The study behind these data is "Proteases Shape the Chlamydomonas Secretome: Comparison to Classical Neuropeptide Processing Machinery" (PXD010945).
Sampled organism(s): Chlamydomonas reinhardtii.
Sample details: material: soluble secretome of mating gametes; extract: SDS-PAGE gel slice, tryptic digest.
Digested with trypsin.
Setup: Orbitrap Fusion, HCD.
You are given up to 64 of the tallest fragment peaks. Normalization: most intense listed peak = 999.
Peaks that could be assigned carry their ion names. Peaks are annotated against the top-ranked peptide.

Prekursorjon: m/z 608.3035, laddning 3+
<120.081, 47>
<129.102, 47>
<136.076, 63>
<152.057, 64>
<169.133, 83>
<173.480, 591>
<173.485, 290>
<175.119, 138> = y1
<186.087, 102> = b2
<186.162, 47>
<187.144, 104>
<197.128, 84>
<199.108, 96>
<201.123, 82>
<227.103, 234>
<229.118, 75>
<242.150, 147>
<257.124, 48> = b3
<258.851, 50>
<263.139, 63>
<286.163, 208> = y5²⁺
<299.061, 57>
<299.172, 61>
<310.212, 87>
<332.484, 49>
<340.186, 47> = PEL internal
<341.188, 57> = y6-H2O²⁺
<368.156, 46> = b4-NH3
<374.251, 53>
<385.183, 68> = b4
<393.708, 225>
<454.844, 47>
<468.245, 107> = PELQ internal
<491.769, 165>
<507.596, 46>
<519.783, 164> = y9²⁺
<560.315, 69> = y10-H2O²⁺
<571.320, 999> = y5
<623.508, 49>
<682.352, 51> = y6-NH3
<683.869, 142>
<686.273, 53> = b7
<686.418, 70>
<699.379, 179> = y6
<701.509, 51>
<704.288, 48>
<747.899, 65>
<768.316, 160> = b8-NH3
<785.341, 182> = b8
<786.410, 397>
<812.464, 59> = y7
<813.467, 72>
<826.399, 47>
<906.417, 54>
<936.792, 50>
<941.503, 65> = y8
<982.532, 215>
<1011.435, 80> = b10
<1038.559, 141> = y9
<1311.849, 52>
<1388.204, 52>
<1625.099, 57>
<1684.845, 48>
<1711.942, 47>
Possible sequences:
#1 ANAQADDVPELQPLADR (0.99)
PTMs: none | Precursor mass error: +1.6 ppm | Cleavages seen: 10 of 16 | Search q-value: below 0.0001 | Species: Chlamydomonas reinhardtii | Precursor neutral mass: 1821.889 Da | Order not shown by the fragments: A1-N2, A5-D7, P13-D16